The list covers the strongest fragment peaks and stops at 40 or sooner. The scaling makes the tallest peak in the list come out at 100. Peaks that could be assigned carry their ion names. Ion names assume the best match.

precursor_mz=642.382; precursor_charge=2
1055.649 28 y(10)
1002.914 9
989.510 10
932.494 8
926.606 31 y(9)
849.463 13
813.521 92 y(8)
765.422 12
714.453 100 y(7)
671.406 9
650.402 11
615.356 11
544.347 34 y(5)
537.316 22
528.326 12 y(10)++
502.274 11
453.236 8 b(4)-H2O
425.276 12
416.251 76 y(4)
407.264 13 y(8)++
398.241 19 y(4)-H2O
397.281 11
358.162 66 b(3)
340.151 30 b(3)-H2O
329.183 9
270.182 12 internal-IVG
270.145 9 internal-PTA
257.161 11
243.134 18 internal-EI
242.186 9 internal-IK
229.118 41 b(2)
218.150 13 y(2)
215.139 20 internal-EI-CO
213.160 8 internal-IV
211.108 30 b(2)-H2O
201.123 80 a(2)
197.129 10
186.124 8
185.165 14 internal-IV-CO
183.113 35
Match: EVEIVGIKPTAK
Match probability: 99%
Lower-ranked matches: none
PTMs: none | Molecular formula: C58H102N14O18 | Calculated monoisotopic mass: 1282.7497 Da | Intensity explained: 78% | Bonds covered: 7 of 11 | Protein's organism: Chlorobaculum tepidum | Neutral mass: 1282.749 Da | Cleavage: one end was not made by the enzyme

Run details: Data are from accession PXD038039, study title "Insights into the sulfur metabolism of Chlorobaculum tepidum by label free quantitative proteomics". Source species: Chlorobaculum tepidum TLS. Conditions of this sample: material: whole cell lysate; time: 40 hours post incubation. Enzyme: trypsin. The experiment used HCD for fragmentation.